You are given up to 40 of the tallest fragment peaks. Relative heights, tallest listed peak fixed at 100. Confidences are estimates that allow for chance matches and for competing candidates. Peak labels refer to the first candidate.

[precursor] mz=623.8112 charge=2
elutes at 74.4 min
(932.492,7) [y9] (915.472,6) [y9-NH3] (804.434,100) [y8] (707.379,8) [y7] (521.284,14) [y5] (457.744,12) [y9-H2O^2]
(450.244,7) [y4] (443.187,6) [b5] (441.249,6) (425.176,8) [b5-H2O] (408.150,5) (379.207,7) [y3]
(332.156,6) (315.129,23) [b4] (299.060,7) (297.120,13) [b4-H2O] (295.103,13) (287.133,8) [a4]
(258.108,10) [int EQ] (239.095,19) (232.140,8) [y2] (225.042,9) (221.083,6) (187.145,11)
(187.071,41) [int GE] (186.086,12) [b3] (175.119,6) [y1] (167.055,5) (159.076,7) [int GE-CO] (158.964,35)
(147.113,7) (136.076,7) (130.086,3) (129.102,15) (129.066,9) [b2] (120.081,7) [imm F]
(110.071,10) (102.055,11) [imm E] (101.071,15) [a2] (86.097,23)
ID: GAGEQPSVAAFGR
Confidence in the match: firm
Explained intensity: 65%
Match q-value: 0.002

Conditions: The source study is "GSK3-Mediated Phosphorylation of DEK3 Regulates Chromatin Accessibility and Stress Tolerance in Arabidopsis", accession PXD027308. Organism: Arabidopsis thaliana. Conditions of this sample: material: seedling nuclei; time: 10 days old; genotype: DEK3 T313D-GFP (phospho-mimic); treatment: GFP immunoprecipitation; extract: anti-GFP pull-down of cross-linked nuclear extract. Cleaved with trypsin. Fragmentation by HCD; spectra measured on Q Exactive.